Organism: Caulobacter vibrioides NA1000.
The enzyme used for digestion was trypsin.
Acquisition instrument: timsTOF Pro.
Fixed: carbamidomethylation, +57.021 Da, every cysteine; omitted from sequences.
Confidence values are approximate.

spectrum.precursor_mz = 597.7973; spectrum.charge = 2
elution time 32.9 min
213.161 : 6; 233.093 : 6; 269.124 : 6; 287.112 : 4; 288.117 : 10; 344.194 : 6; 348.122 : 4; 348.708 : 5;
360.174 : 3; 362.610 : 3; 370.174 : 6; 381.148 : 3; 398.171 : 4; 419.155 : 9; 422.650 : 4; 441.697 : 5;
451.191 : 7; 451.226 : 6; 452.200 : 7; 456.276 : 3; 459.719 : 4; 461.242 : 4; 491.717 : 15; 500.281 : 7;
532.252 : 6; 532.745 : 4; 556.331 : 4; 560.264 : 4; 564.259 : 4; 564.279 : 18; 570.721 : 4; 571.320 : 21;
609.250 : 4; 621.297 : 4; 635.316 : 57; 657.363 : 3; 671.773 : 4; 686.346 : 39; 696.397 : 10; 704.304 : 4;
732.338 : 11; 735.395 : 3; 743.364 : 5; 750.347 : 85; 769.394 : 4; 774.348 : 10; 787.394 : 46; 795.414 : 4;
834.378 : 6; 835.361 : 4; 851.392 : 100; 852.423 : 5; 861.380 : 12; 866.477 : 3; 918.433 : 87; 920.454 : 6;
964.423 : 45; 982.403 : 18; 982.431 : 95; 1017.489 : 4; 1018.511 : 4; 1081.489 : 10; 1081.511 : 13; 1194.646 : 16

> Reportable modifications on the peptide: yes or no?
Yes, it is modified: oxidation on M8.

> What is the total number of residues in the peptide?
10 amino acid residues.

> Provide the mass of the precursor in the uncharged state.
The m/z less the proton mass (1.00728), all multiplied by 2, is 1193.580 Da.

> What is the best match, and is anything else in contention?
LVMTDALM[Oxidation]ER
Estimated confidence: high, 99%

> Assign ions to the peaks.
- y3, 451.19
- y4, 564.28
- y5, 635.32
- y6, 750.35
- y7, 851.39
- y8, 982.43
- y8++, 491.72
- y9, 1081.51
- b2, 213.16
- b3, 344.19
- b5, 560.26
- y4-CH4SO, 500.28
- y5-CH4SO, 571.32
- y6-CH4SO, 686.35
- y6-H2O, 732.34
- y7-CH4SO, 787.39
- y7-NH3, 834.38
- y8-CH4SO, 918.43
- y8-H2O, 964.42
- y8-CH4SO++, 459.72
- y9-H2O++, 532.25
- y9-NH3++, 532.75
- int(MT), 233.09
- int(TDA), 288.12
- int(MTD), 348.12

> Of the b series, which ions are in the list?
b2, b3 and b5.

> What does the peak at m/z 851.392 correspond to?
m/z 851.392: y7, the last 7 residues (TDALMER), charge 1+.